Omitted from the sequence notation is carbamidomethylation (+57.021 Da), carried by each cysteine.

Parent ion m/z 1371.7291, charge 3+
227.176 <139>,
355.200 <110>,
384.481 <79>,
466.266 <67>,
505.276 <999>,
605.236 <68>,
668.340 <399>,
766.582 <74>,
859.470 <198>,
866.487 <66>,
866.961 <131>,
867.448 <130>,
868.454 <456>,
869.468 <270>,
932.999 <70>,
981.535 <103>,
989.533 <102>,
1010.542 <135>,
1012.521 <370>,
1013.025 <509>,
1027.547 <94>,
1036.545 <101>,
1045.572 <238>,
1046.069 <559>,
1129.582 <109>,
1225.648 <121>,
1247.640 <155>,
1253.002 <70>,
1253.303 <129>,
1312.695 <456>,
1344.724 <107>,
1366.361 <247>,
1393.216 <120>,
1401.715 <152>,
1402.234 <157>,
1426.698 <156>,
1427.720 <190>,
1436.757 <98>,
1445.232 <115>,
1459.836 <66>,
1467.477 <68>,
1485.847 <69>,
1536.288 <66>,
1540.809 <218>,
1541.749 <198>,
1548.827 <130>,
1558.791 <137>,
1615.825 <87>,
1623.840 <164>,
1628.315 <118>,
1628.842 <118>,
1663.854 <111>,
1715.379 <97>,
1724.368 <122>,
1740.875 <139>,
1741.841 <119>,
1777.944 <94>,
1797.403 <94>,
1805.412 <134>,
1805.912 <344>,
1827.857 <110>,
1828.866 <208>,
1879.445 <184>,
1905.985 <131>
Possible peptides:
1. LIMPEKFPAPTPLLDLQNAPVSSLNNPSFISLYPNFK (confidence 90%)
Mods: none | Calculated monoisotopic mass: 4112.1697 Da | Explained intensity: 46% | Bonds covered: 12 of 36 | Protein's organism: Schizosaccharomyces pombe
Matched peaks: 227.18 -> b2, 505.28 -> y4, 668.34 -> y5, 859.47 -> b7, 868.45 -> y7, 981.54 -> y8, 1010.54 -> b9-NH3, 1012.52 -> y18 2+, 1013.03 -> y18 2+ iso1, 1027.55 -> b9, 1045.57 -> b19 2+, 1046.07 -> b19 2+ iso1, 1225.65 -> b11, 1312.70 -> y11, 1540.81 -> y13, 1740.88 -> y15

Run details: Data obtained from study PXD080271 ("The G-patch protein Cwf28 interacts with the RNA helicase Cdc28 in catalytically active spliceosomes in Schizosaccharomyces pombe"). The sample material stems from Schizosaccharomyces pombe. Experimental condition: strain: h- cwf28-TAP::KanMX4; genotype: Cwf28 C-terminally TAP-tagged; material: tandem affinity purification eluate from cells; treatment: bait: Cwf28-TAP; medium: YE + 5S, 32 °C; extract: tandem affinity purification, tryptic digest. Peptides were generated by digestion with trypsin. Note that the data were acquired on LTQ Orbitrap Elite with HCD fragmentation.